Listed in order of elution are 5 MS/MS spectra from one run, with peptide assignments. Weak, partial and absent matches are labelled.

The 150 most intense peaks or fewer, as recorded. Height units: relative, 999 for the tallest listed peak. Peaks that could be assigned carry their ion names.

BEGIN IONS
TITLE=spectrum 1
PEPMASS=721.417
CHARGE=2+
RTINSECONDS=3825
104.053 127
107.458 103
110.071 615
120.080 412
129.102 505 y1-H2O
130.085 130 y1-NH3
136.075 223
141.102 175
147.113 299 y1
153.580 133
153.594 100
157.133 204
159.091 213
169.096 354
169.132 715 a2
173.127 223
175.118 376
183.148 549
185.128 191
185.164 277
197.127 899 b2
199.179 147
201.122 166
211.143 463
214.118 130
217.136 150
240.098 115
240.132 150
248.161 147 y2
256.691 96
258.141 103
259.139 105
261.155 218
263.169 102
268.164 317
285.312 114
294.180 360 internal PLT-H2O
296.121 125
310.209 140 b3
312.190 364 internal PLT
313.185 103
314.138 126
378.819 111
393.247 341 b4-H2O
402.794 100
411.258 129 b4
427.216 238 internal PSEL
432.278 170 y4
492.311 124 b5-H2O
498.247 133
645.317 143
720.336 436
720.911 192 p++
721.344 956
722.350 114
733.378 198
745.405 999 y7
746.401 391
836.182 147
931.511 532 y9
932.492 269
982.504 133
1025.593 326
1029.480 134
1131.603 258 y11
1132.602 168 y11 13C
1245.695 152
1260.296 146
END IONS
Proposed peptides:
1. VPLTVSVPSELATK via the M+1 peak, almost certain, 99%
Calculated mass: 1439.8235 Da
Share of listed intensity explained: 38%
Residues whose order the peaks leave open: V1-P2, S6-V7, P8-E10, L11-A12

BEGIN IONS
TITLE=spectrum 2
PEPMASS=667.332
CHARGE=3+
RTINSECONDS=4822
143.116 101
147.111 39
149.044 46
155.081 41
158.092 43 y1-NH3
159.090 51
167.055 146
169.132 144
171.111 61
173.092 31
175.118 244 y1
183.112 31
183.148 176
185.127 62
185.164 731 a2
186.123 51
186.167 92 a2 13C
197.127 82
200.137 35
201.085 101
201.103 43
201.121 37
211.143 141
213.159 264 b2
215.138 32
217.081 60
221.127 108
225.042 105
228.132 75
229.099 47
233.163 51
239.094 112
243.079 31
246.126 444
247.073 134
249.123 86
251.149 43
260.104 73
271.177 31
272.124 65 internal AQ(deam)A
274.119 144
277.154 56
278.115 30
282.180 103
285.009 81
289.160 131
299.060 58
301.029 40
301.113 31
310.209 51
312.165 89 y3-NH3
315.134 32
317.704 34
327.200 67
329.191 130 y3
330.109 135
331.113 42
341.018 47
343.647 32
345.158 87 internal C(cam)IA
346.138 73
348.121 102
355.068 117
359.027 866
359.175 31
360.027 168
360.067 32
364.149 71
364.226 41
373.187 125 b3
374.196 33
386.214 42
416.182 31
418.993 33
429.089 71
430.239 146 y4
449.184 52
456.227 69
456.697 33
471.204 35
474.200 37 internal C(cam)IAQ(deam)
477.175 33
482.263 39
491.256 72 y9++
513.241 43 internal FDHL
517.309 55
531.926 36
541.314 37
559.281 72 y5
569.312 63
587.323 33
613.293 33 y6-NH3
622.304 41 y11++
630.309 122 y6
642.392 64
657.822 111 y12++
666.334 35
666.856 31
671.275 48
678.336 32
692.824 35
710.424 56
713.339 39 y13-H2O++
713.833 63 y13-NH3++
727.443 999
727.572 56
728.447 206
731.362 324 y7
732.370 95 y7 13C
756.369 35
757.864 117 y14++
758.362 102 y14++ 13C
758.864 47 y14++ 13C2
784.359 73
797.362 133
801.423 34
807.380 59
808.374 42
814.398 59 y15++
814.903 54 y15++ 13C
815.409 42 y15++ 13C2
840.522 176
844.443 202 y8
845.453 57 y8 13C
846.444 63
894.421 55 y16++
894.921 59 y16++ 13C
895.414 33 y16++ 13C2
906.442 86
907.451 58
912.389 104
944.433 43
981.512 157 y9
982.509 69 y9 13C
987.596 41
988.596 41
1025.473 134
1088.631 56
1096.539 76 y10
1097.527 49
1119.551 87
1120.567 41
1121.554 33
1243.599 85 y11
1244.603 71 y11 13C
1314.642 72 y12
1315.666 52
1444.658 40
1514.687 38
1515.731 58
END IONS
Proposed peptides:
1. IVC(cam)IAQ(deam)AFDHLTAETPGR, highly likely, 95%
Calculated mass: 1998.9833 Da
Share of listed intensity explained: 32%
Residues whose order the peaks leave open: I1-V2, A5-Q6, P16-G17

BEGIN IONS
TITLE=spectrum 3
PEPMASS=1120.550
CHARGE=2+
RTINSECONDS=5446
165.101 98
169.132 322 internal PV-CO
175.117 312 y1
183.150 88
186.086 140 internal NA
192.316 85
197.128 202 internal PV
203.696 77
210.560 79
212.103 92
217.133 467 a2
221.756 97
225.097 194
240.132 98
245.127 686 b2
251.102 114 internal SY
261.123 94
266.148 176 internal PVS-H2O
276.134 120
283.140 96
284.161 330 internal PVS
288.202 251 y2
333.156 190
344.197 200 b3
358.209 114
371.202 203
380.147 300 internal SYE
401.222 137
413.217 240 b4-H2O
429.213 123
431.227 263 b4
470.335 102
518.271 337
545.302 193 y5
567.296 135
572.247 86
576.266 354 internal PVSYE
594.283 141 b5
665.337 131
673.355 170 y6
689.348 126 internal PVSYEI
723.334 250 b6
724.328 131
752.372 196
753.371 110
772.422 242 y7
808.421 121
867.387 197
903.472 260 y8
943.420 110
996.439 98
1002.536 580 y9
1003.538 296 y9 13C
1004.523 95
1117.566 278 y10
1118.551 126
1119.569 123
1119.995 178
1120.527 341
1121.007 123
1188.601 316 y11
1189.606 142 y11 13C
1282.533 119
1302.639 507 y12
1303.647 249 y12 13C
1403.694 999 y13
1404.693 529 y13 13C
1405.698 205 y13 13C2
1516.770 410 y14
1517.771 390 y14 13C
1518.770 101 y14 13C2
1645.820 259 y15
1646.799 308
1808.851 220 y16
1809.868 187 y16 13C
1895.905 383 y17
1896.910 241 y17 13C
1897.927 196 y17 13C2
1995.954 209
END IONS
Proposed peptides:
1. FPVSYEITNADVMVQGAELR via the M+1 peak, almost certain, 99%
Calculated mass: 2238.0991 Da
Share of listed intensity explained: 70%
Residues whose order the peaks leave open: F1-P2, G16-E18

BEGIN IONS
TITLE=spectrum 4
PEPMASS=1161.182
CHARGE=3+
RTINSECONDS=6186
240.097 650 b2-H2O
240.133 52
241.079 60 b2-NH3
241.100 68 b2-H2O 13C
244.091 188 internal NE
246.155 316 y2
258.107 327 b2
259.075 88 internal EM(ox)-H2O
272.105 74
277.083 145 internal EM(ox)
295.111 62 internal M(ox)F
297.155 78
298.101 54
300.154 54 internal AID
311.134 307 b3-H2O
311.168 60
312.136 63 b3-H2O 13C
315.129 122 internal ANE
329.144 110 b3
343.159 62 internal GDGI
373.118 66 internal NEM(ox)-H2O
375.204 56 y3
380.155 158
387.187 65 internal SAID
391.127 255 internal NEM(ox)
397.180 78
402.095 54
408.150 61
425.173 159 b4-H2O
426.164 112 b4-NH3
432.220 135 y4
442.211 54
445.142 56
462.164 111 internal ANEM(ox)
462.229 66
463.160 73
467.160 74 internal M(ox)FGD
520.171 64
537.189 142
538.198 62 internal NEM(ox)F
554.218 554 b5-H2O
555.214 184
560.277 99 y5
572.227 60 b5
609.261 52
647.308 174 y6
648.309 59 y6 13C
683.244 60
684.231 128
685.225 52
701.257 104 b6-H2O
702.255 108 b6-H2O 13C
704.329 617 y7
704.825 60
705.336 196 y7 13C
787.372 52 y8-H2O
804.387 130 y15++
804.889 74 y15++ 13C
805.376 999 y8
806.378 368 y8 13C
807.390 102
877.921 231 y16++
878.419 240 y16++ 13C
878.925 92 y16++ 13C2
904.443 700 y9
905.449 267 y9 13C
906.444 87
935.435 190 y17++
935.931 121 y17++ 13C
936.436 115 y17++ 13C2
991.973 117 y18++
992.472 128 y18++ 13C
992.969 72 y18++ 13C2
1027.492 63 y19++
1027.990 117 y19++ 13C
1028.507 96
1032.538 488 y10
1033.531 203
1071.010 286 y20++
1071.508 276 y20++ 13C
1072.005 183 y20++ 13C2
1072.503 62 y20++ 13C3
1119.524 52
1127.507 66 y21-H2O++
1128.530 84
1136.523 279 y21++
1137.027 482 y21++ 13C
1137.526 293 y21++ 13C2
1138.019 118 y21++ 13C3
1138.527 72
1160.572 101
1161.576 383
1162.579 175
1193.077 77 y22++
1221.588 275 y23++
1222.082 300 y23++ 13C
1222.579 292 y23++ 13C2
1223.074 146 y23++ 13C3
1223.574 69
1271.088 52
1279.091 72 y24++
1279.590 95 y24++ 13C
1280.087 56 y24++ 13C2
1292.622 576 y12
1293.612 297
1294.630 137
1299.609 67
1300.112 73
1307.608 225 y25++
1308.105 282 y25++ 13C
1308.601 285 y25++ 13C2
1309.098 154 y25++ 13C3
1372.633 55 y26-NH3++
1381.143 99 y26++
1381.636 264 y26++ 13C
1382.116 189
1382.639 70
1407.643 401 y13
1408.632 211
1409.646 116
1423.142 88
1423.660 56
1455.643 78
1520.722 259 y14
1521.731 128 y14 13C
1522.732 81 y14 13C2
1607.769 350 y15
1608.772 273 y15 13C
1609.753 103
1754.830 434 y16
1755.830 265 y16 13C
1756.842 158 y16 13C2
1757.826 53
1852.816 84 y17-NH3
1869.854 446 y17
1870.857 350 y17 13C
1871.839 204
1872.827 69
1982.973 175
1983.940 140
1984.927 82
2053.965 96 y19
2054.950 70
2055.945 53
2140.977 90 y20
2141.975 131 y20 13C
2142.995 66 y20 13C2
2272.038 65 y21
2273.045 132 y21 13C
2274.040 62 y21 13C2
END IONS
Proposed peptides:
1. EQANEM(ox)FGDGIMSAIDFSLDMEKVTGSQGEAR via the M+2 peak, almost certain, 99%
Calculated mass: 3478.5327 Da
Share of listed intensity explained: 78%
Residues whose order the peaks leave open: E1-Q2, N4-E5, M21-E22, A31-R32

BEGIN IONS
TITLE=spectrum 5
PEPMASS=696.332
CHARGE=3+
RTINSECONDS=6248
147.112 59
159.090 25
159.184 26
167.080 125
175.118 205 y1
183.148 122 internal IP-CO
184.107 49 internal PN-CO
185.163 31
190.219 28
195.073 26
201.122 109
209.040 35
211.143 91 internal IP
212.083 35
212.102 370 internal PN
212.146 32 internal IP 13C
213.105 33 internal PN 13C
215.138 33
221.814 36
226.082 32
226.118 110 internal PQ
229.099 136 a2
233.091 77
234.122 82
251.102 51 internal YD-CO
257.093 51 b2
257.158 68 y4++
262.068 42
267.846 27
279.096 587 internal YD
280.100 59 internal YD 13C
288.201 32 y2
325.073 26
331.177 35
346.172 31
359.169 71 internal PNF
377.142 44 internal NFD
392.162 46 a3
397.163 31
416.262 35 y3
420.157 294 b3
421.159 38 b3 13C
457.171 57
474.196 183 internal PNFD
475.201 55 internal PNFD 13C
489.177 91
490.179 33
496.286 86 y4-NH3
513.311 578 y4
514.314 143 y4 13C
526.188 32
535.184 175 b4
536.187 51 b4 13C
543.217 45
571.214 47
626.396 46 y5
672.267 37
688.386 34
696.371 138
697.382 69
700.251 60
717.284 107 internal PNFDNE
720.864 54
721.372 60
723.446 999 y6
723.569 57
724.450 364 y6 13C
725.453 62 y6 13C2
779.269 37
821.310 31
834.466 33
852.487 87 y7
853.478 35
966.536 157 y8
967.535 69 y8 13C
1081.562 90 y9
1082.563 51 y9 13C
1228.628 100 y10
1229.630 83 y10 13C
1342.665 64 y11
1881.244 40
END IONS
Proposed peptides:
1. C(pyrocam)LYDIPNFDNEPLPQIR, more likely than not, 75%
2. something else, less likely, 25%

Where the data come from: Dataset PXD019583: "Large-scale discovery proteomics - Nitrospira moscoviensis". The sample was obtained from Nitrospira moscoviensis. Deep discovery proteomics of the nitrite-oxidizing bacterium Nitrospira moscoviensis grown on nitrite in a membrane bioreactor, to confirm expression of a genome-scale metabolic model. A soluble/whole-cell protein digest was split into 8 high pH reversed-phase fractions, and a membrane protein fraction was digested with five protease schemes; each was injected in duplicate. enzyme=trypsin. The peptides were measured on Q Exactive.